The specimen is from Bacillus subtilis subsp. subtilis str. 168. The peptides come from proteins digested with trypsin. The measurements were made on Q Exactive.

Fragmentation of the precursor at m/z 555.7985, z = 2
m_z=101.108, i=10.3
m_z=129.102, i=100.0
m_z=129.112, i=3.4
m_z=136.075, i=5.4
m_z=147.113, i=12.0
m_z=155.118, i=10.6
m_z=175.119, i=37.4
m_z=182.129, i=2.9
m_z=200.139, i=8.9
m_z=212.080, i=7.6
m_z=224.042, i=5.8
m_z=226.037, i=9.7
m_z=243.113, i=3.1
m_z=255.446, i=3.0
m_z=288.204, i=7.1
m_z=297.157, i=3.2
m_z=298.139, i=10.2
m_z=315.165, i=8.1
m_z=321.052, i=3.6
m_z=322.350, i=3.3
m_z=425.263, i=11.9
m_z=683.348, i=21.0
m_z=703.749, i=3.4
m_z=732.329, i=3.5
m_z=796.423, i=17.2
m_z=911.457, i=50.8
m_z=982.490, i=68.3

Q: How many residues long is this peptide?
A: Residues: 9.

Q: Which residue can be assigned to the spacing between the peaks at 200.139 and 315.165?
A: The residue matching the gap of 115.026 is aspartate (D), residue mass 115.027.

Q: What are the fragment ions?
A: y1 = 175.119, y2 = 288.204, y3 = 425.263, y5 = 683.348, y6 = 796.423, y7 = 911.457, y8 = 982.490, b2 = 200.139, b3 = 315.165, b2-H2O = 182.129, b3-H2O = 297.157, b3-NH3 = 298.139, a1 = 101.108, imm. R = 129.112

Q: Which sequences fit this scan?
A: KADLEEHLR
How sure: high, 99%

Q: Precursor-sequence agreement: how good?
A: m/z (calc) = 555.7987; error = -0.4 ppm.

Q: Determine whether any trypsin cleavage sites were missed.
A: 1; cleavage was missed after K1.

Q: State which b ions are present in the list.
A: b2 and b3.

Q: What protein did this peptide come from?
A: Threonine--tRNA ligase 1 (thrS, P18255), residues 228 to 236.